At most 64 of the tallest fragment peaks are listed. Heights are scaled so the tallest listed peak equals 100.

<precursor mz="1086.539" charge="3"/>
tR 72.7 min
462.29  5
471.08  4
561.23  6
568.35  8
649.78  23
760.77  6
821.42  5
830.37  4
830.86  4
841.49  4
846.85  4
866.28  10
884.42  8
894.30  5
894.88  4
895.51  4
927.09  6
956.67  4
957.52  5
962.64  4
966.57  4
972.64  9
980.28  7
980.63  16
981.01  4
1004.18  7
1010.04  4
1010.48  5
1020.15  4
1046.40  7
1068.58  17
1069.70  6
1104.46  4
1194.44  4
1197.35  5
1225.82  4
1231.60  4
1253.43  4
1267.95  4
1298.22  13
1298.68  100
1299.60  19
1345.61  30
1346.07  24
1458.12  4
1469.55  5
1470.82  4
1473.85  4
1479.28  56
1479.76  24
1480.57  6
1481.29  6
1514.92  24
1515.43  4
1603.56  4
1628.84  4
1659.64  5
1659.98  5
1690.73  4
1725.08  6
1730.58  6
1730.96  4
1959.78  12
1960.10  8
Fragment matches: 568.35 = b(6) | 649.78 = y(12)++ | 894.30 = b(10) | 980.63 = b(21)++ | 1020.15 = b(22)-H2O++ | 1068.58 = b(23)-H2O++ | 1104.46 = y(10) | 1298.68 = y(12) | 1299.60 = y(12) M+1 | 1345.61 = y(27)++ | 1479.28 = y(30)++ | 1514.92 = y(31)++ | 1725.08 = y(16) | 1959.78 = b(21)
Peptide: TQAPVAPAASASVSAHSPETVPPPSTLTEEEAK (0.90)
Formula: C140H225N37O52 | Monoisotopic mass: 3256.6099 Da | Matched intensity: 52% | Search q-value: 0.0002 | Protein: Uncharacterized protein (AB1Y20_012930, A0AB34IMR4) | Organism: Prymnesium parvum | Precursor neutral mass: 3256.595 Da

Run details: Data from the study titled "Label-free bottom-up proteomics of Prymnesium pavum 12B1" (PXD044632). The biological source of the sample is Prymnesium parvum. Conditions of this sample: strain: 12B1; material: lyophilized cell pellet; extract: tryptic peptides (urea/SDS lysate). Protease for the digest: trypsin. Instrument: Orbitrap Fusion (fragmentation by CID). Fragments were measured at unit resolution, so match them within 0.5 m/z.